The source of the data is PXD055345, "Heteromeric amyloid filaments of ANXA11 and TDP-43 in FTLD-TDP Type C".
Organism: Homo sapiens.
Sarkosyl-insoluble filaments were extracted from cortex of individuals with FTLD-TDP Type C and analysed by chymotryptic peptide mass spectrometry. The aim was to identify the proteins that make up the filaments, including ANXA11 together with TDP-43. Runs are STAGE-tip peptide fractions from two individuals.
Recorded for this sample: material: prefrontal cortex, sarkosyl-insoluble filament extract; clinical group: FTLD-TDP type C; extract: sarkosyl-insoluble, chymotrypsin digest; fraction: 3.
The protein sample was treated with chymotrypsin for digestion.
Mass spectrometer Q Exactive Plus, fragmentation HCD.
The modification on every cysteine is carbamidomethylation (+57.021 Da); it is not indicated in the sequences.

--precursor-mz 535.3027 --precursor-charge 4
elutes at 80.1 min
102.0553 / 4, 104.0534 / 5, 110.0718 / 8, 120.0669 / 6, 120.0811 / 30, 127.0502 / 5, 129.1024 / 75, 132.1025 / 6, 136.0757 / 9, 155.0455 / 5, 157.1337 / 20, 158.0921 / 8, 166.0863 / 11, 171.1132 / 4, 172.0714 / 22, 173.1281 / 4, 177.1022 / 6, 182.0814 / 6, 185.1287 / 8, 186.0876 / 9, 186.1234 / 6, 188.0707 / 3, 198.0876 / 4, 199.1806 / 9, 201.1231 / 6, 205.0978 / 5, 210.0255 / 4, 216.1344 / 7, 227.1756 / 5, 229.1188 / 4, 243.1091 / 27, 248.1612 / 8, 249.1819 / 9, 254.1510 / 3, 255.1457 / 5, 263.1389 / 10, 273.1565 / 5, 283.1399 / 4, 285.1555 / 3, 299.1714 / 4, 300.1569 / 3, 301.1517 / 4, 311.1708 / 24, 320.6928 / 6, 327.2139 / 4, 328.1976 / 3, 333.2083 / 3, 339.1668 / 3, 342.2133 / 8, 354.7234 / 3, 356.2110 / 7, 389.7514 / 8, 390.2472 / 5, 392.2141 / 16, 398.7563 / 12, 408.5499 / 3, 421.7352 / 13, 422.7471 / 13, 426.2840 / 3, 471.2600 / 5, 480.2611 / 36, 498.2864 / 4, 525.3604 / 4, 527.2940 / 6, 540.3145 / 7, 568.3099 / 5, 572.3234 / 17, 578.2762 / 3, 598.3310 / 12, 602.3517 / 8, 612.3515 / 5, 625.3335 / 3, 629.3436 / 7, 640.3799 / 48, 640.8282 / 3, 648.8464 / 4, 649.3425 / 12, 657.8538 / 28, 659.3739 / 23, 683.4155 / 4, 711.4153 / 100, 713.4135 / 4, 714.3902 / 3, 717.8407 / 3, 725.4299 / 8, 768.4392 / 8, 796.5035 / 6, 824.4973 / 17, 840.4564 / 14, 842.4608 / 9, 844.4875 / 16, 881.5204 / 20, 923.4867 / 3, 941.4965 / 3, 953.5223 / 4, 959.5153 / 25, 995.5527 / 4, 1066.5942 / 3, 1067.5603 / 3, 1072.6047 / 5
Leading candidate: LGRVVDALGNAIDGKGPIGSKT, probability 99%
Modifications: none
Formula: C92H160N28O30
Peptide ends: one end was not made by the enzyme
Stretches of unproven order: L1-G2, V5-D6, G14-K15, P17-I18, G19-S20
Assigned peaks: 711.4153 = b7, 640.3799 = b6, 480.2611 = y10(2+), 657.8538 = y14(2+), 243.1091 = int. GNA, 959.5153 = y10, 659.3739 = y7, 172.0714 = int. GN, 157.1337 = int. AL-28, 881.5204 = b9, 572.3234 = y12(2+), 824.4973 = b8, 392.2141 = y4, 844.4875 = y9, 422.7471 = y9(2+), 649.3425 = y14-17(2+), 186.0876 = int. NA, 248.1612 = y2, 158.0921 = int. NA-28, 185.1287 = int. AL, 602.3517 = y6, 629.3436 = y13(2+), 216.1344 = int. SK, 356.2110 = b7(2+), 320.6928 = b6(2+), 186.1234 = int. GK, 796.5035 = a8, 201.1231 = int. ID-28, 120.0669 = y1, 1072.6047 = y11, 471.2600 = y10-18(2+), 255.1457 = int. GSK-18, 273.1565 = int. GSK, 648.8464 = y14-18(2+), 498.2864 = b10(2+), 683.4155 = a7, 102.0553 = y1-18, 995.5527 = b10, 299.1714 = int. NAI, 301.1517 = int. DGK, 171.1132 = b2, 229.1188 = int. ID, 327.2139 = b3, 285.1555 = int. LGN, 941.4965 = y10-18, 300.1569 = int. DAL, 714.3902 = y15(2+), 1066.5942 = b11, 426.2840 = b4